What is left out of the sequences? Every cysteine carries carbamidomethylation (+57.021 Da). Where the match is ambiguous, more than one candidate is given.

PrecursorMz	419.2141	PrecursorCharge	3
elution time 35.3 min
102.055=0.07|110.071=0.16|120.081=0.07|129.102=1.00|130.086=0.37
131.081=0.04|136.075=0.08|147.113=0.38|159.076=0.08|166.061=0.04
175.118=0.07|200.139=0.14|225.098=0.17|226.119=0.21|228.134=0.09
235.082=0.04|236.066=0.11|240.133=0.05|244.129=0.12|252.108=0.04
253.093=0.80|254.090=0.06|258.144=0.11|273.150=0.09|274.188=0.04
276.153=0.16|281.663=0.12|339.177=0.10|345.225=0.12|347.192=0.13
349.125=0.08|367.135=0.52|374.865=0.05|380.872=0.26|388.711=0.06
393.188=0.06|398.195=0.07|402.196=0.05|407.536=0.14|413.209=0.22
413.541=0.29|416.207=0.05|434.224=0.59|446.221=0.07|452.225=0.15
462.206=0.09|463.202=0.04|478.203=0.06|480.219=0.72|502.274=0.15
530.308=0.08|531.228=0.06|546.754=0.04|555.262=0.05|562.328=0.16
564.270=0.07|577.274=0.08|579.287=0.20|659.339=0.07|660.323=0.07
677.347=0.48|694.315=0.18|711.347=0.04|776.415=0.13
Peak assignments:
* 147.113 = y1+
* 276.153 = y2+
* 347.192 = y3+
* 434.224 = y4+
* 281.663 = y5++
* 677.347 = y6+
* 339.177 = y6++
* 776.415 = y7+
* 388.711 = y7++
* 502.274 = y9++
* 380.872 = y10+++
* 253.093 = b2+
* 367.135 = b3+
* 480.219 = b4+
* 579.287 = b5+
* 694.315 = b6+
* 555.262 = b10++
* 129.102 = y1-H2O+
* 130.086 = y1-NH3+
* 258.144 = y2-H2O+
* 273.150 = y5-NH3++
* 659.339 = y6-H2O+
* 660.323 = y6-NH3+
* 235.082 = b2-H2O+
* 349.125 = b3-H2O+
* 462.206 = b4-H2O+
* 446.221 = b8-H2O++
* 546.754 = b10-NH3++
* 225.098 = a2+
* 452.225 = a4+
* 413.209 = prec-H2O+++
* 413.541 = prec-NH3+++
* 131.081 = int. SA-CO
* 159.076 = int. SA
* 200.139 = int. NL-CO
* 228.134 = int. NL
* 244.129 = int. DK
* 252.108 = int. HN
* 402.196 = int. DKSA
* 102.055 = E immonium
* 110.071 = H immonium
Possible sequences:
#1 DHNLVDKSAEK (0.99)
Elemental formula: C52H86N16O20
Theoretical neutral mass: 1254.6204 Da
Intensity explained: 83%
Cleavages seen: 10 of 10
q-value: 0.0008
From protein: Small ribosomal subunit protein uS10 (rpsJ, Q8A475)
Protein positions: 13-23
Precursor neutral mass: 1254.620 Da
Residues the ladder does not order: none

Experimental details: Cleavage enzyme: trypsin. The spectra come from Orbitrap Exploris 480, and fragmentation was by HCD.